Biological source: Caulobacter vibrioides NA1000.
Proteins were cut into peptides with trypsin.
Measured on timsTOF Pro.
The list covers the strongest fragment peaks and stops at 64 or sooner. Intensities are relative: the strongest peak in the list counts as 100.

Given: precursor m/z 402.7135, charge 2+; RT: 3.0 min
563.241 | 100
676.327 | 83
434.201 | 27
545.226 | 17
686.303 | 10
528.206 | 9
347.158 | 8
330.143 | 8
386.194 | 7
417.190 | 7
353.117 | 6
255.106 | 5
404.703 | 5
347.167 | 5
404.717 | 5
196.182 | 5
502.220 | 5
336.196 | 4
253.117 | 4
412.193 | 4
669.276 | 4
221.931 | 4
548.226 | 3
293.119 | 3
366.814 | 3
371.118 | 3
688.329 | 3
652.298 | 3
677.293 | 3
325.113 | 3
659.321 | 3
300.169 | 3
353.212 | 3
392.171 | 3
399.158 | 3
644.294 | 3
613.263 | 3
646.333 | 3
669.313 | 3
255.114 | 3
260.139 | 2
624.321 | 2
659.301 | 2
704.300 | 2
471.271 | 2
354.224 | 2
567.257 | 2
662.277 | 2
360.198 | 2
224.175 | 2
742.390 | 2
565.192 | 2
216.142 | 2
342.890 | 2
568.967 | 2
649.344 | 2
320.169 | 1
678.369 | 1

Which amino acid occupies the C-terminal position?
Arginine, R.

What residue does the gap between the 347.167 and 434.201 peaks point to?
Spacing 87.034 -> serine (S), residue mass 87.032.

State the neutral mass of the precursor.
803.412 Da, the result of (m/z minus 1.00728) times 2.

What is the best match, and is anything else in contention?
KIESGDR [98%]

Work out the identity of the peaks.
y3 (347.167), y4 (434.201), y5 (563.241), y6 (676.327), y3-NH3 (330.143), y5-H2O (545.226), y6-NH3 (659.301), b2-H2O (224.175), b3-H2O (353.212)